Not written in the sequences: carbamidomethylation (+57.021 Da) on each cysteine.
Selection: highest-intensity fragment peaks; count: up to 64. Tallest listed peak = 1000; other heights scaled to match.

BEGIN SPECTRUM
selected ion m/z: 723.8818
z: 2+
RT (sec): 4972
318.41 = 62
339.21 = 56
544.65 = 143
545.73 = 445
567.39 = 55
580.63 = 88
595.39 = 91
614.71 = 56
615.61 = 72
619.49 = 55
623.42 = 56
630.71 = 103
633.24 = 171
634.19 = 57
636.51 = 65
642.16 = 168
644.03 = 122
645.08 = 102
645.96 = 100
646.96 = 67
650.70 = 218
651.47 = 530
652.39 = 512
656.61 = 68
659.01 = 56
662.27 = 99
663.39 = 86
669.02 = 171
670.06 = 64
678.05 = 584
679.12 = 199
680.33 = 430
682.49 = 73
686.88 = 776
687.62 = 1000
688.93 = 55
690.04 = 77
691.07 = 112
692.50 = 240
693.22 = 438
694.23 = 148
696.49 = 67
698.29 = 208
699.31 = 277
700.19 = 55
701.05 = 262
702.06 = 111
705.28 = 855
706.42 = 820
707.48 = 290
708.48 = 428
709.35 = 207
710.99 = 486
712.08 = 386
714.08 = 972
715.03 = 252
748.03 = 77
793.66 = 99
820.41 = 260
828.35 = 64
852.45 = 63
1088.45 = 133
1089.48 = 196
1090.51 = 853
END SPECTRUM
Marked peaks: none made
Call: unidentified
Observed mass: 1445.749 Da

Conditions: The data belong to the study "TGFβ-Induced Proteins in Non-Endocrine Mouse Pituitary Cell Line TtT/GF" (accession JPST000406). Taxon: Mus musculus. The protease here was trypsin. What were the spectra measured on? LTQ Orbitrap. Fragment m/z values are accurate only to about 0.5.